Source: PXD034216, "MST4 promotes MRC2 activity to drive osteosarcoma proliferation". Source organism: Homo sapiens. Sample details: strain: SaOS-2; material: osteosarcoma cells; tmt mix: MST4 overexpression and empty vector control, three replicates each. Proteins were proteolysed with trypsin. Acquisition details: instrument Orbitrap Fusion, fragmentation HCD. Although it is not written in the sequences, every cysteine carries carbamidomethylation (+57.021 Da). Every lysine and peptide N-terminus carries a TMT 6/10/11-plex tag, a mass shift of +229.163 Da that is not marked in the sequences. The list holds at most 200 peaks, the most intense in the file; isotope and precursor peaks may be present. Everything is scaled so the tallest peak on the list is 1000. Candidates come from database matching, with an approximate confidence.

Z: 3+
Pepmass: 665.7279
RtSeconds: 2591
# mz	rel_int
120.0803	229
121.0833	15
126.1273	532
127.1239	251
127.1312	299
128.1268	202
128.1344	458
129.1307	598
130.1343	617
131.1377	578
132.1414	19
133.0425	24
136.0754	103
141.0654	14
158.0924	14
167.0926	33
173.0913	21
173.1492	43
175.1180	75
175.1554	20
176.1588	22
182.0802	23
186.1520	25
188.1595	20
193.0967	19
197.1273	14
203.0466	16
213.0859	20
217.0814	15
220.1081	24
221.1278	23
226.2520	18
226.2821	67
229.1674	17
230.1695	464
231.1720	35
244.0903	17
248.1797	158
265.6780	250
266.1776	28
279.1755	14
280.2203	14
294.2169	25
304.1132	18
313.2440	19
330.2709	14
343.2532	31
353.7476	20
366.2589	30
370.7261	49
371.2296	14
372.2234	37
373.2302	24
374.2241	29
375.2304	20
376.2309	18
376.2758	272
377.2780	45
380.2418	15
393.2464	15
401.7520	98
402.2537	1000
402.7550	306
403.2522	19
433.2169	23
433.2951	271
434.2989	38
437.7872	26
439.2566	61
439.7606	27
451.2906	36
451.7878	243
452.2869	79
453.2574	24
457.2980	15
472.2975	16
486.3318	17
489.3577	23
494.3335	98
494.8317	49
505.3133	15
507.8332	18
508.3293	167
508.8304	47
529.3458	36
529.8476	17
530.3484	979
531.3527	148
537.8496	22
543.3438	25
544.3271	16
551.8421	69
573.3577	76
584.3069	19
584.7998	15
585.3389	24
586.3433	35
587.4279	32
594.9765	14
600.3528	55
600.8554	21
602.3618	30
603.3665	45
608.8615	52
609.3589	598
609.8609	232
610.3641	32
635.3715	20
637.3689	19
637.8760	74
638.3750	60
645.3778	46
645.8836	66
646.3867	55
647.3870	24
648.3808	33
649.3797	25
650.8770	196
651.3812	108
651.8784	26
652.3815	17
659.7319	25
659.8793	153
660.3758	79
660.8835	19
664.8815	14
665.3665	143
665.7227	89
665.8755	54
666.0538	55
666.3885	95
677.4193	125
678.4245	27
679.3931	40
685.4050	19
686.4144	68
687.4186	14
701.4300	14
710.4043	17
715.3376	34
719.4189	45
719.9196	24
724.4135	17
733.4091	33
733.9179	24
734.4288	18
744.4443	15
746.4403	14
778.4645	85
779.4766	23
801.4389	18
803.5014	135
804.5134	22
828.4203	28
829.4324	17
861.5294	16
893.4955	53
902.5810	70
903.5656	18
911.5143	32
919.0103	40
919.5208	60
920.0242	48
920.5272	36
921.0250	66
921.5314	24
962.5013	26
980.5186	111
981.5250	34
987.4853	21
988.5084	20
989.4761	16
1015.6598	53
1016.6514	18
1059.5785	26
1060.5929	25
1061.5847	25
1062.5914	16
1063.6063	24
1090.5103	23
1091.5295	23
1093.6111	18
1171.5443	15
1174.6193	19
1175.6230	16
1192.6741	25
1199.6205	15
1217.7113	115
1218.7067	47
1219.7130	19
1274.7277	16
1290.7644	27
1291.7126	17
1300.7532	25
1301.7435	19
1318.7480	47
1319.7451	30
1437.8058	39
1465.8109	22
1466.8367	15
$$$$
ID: KTDVISDTFPGK (99%)
Mods: only the fixed ones
Molecular formula: C82[13C]12H154N17[15N]3O26
Monoisotopic mass: 1994.1657 Da
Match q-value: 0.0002
From protein: Uncharacterized protein KIAA1671 (KIAA1671, Q9BY89)
Location: 1178-1189
Protein's organism: Homo sapiens
Precursor neutral mass: 1994.162 Da
Order not fixed by the main ion series: T2-D3
Annotation: 376.2758 (y1+); 433.2951 (y2+); 530.3484 (y3+); 265.6780 (y3++); 677.4193 (y4+); 778.4645 (y5+); 893.4955 (y6+); 980.5186 (y7+); 1093.6111 (y8+); 1192.6741 (y9+); 587.4279 (b1+); 294.2169 (b1++); 803.5014 (b3+); 402.2537 (b3++); 902.5810 (b4+); 451.7878 (b4++); 1015.6598 (b5+); 508.3293 (b5++); 551.8421 (b6++); 1217.7113 (b7+); 609.3589 (b7++); 1318.7480 (b8+); 659.8793 (b8++); 1465.8109 (b9+); 733.4091 (b9++); 962.5013 (y7-H2O+); 393.2464 (b3-H2O++); 600.3528 (b7-H2O++); 1300.7532 (b8-H2O+); 650.8770 (b8-H2O++); 724.4135 (b9-H2O++); 801.4389 (b11-H2O++); 1290.7644 (a8+); 659.7319 (p-H2O+++); 665.7227 (p+++); 217.0814 (internal TD); 304.1132 (internal SDT); 120.0803 (imm F); 230.1695 (cleaved tag); 126.1273 (tag reporter); 127.1239 (tag reporter); 127.1312 (tag reporter); 128.1268 (tag reporter); 128.1344 (tag reporter); 129.1307 (tag reporter); 130.1343 (tag reporter); 131.1377 (tag reporter); 121.0833 (imm F M+1); 132.1414 (tag reporter M+1); 231.1720 (cleaved tag M+1); 266.1776 (y3++ M+1); 377.2780 (y1+ M+1); 402.7550 (b3++ M+1); 434.2989 (y2+ M+1); 452.2869 (b4++ M+1); 508.8304 (b5++ M+1); 531.3527 (y3+ M+1); 600.8554 (b7-H2O++ M+1); 609.8609 (b7++ M+1); 610.3641 (b7++ M+2); 651.3812 (b8-H2O++ M+1); 651.8784 (b8-H2O++ M+2); 652.3815 (b8-H2O++ M+3); 660.3758 (b8++ M+1); 660.8835 (b8++ M+2); 666.0538 (p+++ M+1); 666.3885 (p+++ M+2); 678.4245 (y4+ M+1); 981.5250 (y7+ M+1); 1218.7067 (b7+ M+1); 1219.7130 (b7+ M+2); 1319.7451 (b8+ M+1)